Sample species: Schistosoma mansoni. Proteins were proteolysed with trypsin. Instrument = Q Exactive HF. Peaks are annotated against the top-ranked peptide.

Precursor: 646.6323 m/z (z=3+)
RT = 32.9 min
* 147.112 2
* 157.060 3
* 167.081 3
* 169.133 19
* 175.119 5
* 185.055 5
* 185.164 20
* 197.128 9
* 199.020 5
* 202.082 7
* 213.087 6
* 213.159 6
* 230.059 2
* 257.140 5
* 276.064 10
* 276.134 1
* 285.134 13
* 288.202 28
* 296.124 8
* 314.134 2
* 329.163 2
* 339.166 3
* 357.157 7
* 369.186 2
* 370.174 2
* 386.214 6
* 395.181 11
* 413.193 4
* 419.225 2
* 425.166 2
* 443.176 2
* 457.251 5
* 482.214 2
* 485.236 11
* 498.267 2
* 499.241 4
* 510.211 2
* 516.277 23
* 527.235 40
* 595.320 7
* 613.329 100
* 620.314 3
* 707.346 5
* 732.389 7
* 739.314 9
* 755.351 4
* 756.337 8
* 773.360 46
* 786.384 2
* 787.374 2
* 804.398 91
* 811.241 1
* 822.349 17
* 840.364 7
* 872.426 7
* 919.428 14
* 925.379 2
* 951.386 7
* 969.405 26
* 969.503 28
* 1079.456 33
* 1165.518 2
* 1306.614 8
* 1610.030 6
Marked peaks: 613.329: y6, 773.360: y7, 527.235: b4, 969.405: b8, 516.277: y5, 169.133: internal-PV-CO, 822.349: b7-H2O, 285.134: b2, 395.181: b3-H2O, 197.128: internal-PV, 739.314: b6, 296.124: internal-PDT-H2O, 756.337: y7-NH3, 951.386: b8-H2O, 872.426: y8, 357.157: internal-PVC[+57.0215], 595.320: y6-H2O, 840.364: b7, 213.087: internal-PD, 257.140: a2, 755.351: y7-H2O, 413.193: b3, 499.241: a4, 339.166: internal-PPGS, 1165.518: b10, 443.176: internal-PDTE, 419.225: y4, 498.267: y5-H2O, 314.134: internal-PDT, 510.211: b4-NH3, 370.174: internal-PGSQ, 147.112: y1, 276.134: internal-FQ
Top hit: HFQNPDTEPVC[+57.0215]PPGSQK
Est. probability: 99%
Competing matches: n/a
Chemical formula: C83H124N24O28S
Calculated mass: 1936.8738 Da
Error: +0.7 ppm
Bond coverage: 12 of 16
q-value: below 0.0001
Protein match: Collagen IV NC1 domain-containing protein (A0A5K4F2I7)
Likely co-fragmented peptide: VIC[+57.0215]DPSYAPNR, 2+, precursor 646.31. Ions: 175.119: y1, 213.159: b2, 386.214: y3, 457.251: y4, 620.314: y5, 707.346: y6, 804.398: y7, 919.428: y8, 1079.456: y9